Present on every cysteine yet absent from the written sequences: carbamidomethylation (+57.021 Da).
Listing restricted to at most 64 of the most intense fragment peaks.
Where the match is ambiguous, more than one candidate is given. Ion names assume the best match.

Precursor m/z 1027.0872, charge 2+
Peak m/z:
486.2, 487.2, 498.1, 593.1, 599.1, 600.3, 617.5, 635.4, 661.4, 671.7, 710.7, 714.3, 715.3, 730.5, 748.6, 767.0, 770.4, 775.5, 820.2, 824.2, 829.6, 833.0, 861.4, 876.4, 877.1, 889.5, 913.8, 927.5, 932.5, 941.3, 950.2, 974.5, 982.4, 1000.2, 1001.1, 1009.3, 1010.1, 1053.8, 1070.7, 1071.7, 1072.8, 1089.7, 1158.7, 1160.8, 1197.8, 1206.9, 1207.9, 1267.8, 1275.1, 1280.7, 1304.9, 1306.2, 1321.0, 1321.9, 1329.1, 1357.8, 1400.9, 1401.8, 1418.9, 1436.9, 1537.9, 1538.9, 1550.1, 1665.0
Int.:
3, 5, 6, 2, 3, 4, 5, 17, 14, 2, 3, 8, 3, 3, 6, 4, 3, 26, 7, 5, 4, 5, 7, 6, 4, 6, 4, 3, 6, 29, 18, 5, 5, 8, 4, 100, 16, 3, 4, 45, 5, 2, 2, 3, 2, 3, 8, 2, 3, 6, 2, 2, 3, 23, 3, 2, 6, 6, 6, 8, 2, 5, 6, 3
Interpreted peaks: b4-H2O (486.2); b4-NH3 (487.2); b5-NH3 (600.3); y5 (635.4); y11++ (661.4); b6-H2O (714.3); y6-H2O (730.5); y6 (748.6); y13++ (775.5); y14++ (833.0); y7 (861.4); b16-H2O++ (941.3); b16++ (950.2); b8 (982.4); y9-H2O (1053.8); y9 (1071.7); y9 iso1 (1072.8); y10 (1207.9); y11-NH3 (1304.9); y11 (1321.9); b12-H2O (1400.9); b12-NH3 (1401.8); y12 (1436.9); b13-H2O (1537.9); b13-NH3 (1538.9); y13 (1550.1); y14 (1665.0)
Matches:
1. QFLDIDNK(+8.01)PILIHTIEK(+8.01) 95%
2. QFLDLDNK(+8.01)PILIHTLEK(+8.01) 5%
The sequence fits with Ile and with Leu.
Calculated monoisotopic mass: 2052.1590 Da
Precursor error: +0.4 ppm
Matched intensity: 52%
Precursor neutral mass: 2052.160 Da
Order not fixed by the main ion series: Q1-L3, P9-I10, H13-E16

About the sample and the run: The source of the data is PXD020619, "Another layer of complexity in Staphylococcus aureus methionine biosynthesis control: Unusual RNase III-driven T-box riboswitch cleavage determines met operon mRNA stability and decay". The sample under study is from Staphylococcus aureus subsp. aureus str. Newman. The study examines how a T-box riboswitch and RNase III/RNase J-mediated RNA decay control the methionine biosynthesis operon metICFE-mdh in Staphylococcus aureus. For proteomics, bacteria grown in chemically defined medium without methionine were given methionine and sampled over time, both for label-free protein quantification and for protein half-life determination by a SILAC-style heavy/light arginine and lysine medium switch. Recorded for this sample: strain: Newman; material: cells; medium: chemically defined medium without methionine; treatment: methionine addition after methionine deprivation; dose: 10 mM methionine. Digestion of the proteins employed trypsin. MS2 resolution: low (0.5 m/z tolerance).